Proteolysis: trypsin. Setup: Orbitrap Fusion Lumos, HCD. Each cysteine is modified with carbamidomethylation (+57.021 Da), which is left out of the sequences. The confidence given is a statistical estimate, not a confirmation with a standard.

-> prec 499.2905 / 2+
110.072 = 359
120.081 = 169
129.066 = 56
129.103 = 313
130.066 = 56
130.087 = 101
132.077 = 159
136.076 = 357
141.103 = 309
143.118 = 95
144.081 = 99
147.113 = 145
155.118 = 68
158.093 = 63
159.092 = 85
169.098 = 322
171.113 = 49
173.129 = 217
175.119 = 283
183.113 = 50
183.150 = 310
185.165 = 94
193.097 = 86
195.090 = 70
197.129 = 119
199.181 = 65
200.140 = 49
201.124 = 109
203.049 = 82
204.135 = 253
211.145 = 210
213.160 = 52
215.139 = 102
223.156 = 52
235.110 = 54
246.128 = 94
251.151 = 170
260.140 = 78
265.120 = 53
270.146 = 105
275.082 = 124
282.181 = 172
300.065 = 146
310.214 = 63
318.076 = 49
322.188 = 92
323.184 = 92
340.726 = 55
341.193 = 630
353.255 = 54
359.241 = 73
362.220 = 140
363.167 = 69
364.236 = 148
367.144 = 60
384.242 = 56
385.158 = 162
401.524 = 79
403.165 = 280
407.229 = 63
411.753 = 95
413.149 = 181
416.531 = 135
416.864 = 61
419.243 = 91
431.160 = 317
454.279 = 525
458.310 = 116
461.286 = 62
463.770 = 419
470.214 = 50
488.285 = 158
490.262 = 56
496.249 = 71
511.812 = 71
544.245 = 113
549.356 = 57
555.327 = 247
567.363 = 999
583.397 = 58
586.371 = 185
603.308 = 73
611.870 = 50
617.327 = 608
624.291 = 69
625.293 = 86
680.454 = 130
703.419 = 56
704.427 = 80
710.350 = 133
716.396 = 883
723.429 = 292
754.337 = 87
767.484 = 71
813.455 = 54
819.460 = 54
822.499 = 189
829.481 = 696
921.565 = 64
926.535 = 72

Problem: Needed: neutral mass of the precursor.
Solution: By the relation M = (m/z − 1.00728) × 2, M is 996.566 Da.

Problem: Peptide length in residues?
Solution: Residues: 9.

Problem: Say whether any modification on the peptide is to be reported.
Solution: No modification to report.

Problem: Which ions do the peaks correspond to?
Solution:
141.10  a2
158.09  y1-NH3
169.10  b2
175.12  y1
282.18  b3
310.21  int. PLV
359.24  y3
463.77  y8 2+
488.29  y4
617.33  y5
716.40  y6
829.48  y7
926.54  y8

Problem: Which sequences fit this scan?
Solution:
  APLVEELAR, 99%
Further peaks fit a co-eluting peptide: NCISTVVHQGLIR (3+, m/z 499.61): b2 275.08, y4 458.31, y5 586.37, y6 723.43, y7 822.50, y8 921.57